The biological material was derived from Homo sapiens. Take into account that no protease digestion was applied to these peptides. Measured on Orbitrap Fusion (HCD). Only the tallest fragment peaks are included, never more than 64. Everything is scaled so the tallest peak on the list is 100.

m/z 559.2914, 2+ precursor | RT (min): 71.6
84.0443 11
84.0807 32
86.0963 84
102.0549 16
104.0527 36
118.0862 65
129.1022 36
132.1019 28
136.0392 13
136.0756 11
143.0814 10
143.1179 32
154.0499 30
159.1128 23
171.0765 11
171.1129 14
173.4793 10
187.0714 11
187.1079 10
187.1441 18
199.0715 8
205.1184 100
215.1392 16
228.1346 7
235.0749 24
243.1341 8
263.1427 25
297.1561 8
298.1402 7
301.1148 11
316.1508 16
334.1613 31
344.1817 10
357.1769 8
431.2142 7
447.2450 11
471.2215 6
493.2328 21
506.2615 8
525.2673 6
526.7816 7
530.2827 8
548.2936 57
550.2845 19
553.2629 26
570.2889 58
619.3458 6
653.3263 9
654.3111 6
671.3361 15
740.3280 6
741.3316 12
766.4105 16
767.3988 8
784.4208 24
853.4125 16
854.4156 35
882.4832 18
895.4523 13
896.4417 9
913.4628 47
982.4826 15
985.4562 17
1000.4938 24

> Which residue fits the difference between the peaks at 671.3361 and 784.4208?
The two peaks differ by 113.0847; this matches leucine or isoleucine (L/I), residue mass 113.0841.

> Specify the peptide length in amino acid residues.
11 residues in total.

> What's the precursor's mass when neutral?
From (m/z − 1.00728) × 2 we get 1116.568 Da.

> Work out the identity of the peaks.
118.0862	y1
205.1184	y2
334.1613	y3
447.2450	y4
548.2936	y5
171.1129	b2
228.1346	b3
357.1769	b4
471.2215	b5
570.2889	b6
671.3361	b7
784.4208	b8
913.4628	b9
1000.4938	b10
187.1079	y2-H2O
316.1508	y3-H2O
530.2827	y5-H2O
553.2629	b6-NH3
653.3263	b7-H2O
654.3111	b7-NH3
766.4105	b8-H2O
767.3988	b8-NH3
895.4523	b9-H2O
896.4417	b9-NH3
982.4826	b10-H2O
143.1179	a2
550.2845	precursor-H2O++
187.0714	GE internal
187.1441	TI-CO internal
215.1392	TI internal
243.1341	IE internal
301.1148	GEN internal
344.1817	TIE internal
431.2142	TIES internal
84.0443	imm. E-H2O
86.0963	imm. L/I
102.0549	imm. E

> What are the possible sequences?
GLGENVTIESV 0.99

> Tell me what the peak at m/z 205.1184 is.
The ion observed at m/z 205.1184 is y2. It represents the last 2 residues (SV), charge 1+.

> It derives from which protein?
RNA-binding protein FUS (FUS, P35637), residues 291 to 301.

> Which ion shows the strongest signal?
What appears at m/z 205.1184 is y2, namely the last 2 residues (SV), charge 1+.

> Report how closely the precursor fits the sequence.
The error is +1.8 ppm, given a calculated m/z of 559.2904.